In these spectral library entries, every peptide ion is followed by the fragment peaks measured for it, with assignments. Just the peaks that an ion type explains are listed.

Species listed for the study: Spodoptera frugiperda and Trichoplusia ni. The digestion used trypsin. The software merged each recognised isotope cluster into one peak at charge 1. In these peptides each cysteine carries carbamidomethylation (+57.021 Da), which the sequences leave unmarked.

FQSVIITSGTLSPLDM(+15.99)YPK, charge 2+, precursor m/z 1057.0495
120.081/801 imm(F)
136.076/168 imm(Y)
147.113/202 y1
244.166/360 y2
259.108/170 b2-NH3
276.134/1000 b2
300.192/297 int SVI
345.156/880 b3-H2O
363.166/388 b3
428.250/171 int QSVI
444.224/465 b4-H2O
554.265/348 y4
815.430/415 y7-CH4SO
879.429/620 y7
902.461/251 y8-CH4SO
966.459/278 y8
1173.617/174 y11-CH4SO
1237.613/171 y11
1260.655/191 y12-CH4SO
1361.695/292 y13-CH4SO
1425.695/248 y13
1474.778/221 y14-CH4SO
Posterior probability: 0.99

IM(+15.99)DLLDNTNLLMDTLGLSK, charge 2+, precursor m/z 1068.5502
129.102/112 y1-H2O
130.086/58 y1-NH3
147.113/132 y1
197.128/70 b2-CH4SO
201.123/60 int LS
216.097/57 int NT
229.118/83 int DL
234.145/221 y2
261.125/277 b2
263.070/218 int M(+15.99)D
312.155/126 b3-CH4SO
342.203/74 int DLL
376.153/1000 b3
404.251/240 y4
444.212/60 int LDNT
461.244/188 a4
489.237/215 b4
517.338/86 y5
618.383/223 y6
733.409/147 y7
864.451/248 y8
977.534/159 y9
1090.613/63 y10
1204.655/76 y11
1305.712/55 y12
1534.768/112 y14
1647.870/75 y15
Posterior probability: 0.99

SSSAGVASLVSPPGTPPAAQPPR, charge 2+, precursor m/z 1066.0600
175.119/56 y1
297.153/37 int AQP
315.164/31 int SAGV
368.194/23 int PAAQ
369.224/194 y3
372.151/47 b5-H2O
390.161/28 b5
471.220/50 b6-H2O
489.230/46 b6
497.280/31 y4
542.257/43 b7-H2O
560.265/41 b7
568.318/24 y5
629.287/47 b8-H2O
647.297/28 b8
736.406/23 y7
742.373/51 b9-H2O
760.377/24 b9
816.437/22 y8-NH3
833.462/301 y8
991.530/48 y10
1088.585/139 y11
1167.620/103 y12-H2O
1185.638/1000 y12
1254.655/48 y13-H2O
1272.669/634 y13
1371.737/305 y14
1484.821/70 y15
1571.851/45 y16
1572.864/54 y16 isotope
1642.892/83 y17
Posterior probability: 0.99

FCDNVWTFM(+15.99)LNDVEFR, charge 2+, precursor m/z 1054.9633
120.081/625 imm(F)
133.043/113 imm(C(cam))
175.119/351 y1
230.077/181 int DN
276.065/152 int CD
280.112/95 a2
308.107/441 b2
322.187/461 y2
329.146/159 int DNV
390.107/255 int CDN
423.133/253 b3
451.229/172 y3
489.176/199 int CDNV
537.176/225 b4
550.298/414 y4
608.247/158 a5
636.244/225 b5
665.325/95 y5
779.368/171 y6
892.452/241 y7
975.489/215 y8-CH4SO
1039.492/96 y8
1122.556/342 y9-CH4SO
1186.559/137 y9
1223.606/646 y10-CH4SO
1287.603/224 y10
1409.684/1000 y11-CH4SO
1455.679/87 y11-H2O
1456.668/109 y11-NH3
1473.680/353 y11
Posterior probability: 0.99